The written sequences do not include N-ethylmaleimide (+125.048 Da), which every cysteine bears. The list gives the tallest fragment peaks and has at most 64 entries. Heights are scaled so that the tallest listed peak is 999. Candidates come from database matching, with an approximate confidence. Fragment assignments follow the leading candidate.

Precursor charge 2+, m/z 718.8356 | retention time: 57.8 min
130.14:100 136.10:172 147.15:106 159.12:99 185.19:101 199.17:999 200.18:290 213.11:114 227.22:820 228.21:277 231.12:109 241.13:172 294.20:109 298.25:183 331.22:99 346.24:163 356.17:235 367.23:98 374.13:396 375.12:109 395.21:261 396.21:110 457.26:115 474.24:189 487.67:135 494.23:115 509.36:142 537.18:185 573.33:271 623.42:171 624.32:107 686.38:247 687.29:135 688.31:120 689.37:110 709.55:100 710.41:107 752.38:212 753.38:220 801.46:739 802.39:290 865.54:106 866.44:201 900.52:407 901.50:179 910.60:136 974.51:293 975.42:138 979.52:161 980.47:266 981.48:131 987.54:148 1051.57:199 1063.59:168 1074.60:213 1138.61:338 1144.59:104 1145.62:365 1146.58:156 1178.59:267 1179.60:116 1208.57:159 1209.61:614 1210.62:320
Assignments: 130.14 -> b1 | 136.10 -> imm Y | 231.12 -> a2 | 241.13 -> b2-H2O | 346.24 -> y3 | 356.17 -> b3-H2O | 374.13 -> b3 | 375.12 -> b3 M+1 | 457.26 -> y4-NH3 | 474.24 -> y4 | 537.18 -> b4 | 573.33 -> y5 | 686.38 -> y6 | 687.29 -> y6 M+1 | 801.46 -> y7 | 802.39 -> y7 M+1 | 900.52 -> y8 | 901.50 -> y8 M+1 | 1063.59 -> y9 | 1178.59 -> y10 | 1179.60 -> y10 M+1
Call: (+42.01)-SEDYVDIVQGNR
Estimated confidence: highly likely, 90%
Next best: none in contention
PTMs: acetylation on the N-terminus
Chemical formula: C60H93N17O24
Error: -0.9 ppm
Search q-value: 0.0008
Neutral mass: 1435.657 Da
Order taken from the database: G10-R12

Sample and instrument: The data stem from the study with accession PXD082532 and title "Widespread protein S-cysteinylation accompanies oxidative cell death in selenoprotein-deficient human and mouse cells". Organisms in this study: Homo sapiens and Mus musculus. Sample conditions: extract: in-gel tryptic digest. enzyme=trypsin. Instrument used: Orbitrap Fusion Lumos. Fragmentation used: HCD. Expect fragment mass errors of up to 0.5 m/z.